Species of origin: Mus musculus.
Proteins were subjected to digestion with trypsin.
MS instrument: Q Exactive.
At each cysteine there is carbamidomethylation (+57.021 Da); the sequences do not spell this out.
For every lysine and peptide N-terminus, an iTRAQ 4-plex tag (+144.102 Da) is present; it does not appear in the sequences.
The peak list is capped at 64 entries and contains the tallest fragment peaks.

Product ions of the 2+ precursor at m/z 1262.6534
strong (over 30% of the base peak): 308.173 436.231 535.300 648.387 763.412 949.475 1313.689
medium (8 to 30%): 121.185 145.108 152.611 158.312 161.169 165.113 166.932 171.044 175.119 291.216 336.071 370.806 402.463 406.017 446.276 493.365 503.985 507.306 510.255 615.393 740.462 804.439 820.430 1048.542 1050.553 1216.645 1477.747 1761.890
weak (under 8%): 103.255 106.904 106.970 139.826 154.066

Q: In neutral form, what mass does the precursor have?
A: M = (m/z − 1.00728) × 2 = 2523.292 Da.

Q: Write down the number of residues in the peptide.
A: Residue count: 21.

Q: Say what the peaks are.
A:
* 436.231 = b2
* 535.300 = b3
* 1313.689 = y12
* 763.412 = b5
* 308.173 = b1
* 949.475 = b7
* 648.387 = b4
* 507.306 = a3
* 175.119 = y1
* 820.430 = b6
* 804.439 = y7
* 1216.645 = y11
* 145.108 = whole tag
* 1048.542 = b8
* 1761.890 = y16
* 510.255 = internal-PPSVE

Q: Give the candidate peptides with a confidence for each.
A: YQVLDGEVYPPSVEQASVLMR
Certainty: very likely

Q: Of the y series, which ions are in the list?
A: y1, y7, y11, y12 and y16.

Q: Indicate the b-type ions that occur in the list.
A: b1, b2, b3, b4, b5, b6, b7 and b8.

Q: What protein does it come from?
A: Prostaglandin G/H synthase 1 (Ptgs1, P22437), residues 256 to 276.